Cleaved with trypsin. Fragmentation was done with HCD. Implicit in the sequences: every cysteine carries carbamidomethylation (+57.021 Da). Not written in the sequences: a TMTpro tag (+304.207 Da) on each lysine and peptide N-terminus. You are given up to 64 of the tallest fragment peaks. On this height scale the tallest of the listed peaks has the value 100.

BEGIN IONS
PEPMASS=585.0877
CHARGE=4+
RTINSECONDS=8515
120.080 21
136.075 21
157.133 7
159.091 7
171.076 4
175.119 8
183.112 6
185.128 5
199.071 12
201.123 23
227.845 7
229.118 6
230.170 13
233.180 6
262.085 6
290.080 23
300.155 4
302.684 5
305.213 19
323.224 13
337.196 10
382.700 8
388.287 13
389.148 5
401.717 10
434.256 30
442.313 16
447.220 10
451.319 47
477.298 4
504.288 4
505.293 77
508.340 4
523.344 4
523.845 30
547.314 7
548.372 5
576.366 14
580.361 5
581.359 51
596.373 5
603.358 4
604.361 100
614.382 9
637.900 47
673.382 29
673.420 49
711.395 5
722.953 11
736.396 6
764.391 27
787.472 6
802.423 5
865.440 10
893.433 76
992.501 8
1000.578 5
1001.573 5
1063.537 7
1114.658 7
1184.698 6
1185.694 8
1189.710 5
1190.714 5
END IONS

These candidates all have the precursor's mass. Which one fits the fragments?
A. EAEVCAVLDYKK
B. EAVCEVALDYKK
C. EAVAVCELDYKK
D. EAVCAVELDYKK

Candidate B.

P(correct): 99%
Assignments:
  136.075 immonium Y
  157.133 int AL-CO
  185.128 int AL
  201.123 int EV-CO
  229.118 int EV
  262.085 int CE-CO
  290.080 int CE
  300.155 int EVA
  305.213 tag ion
  389.148 int VCE
  434.256 b1
  442.313 y2^2
  451.319 y1
  477.298 a2
  505.293 b2
  523.845 y3^2
  576.366 a3
  581.359 y4^2
  596.373 int YK
  604.361 b3
  637.900 y5^2
  673.420 y6^2
  711.395 int DYK
  722.953 y7^2
  736.396 a4
  764.391 b4
  787.472 y8^2
  865.440 a5
  893.433 b5
  992.501 b6
  1063.537 b7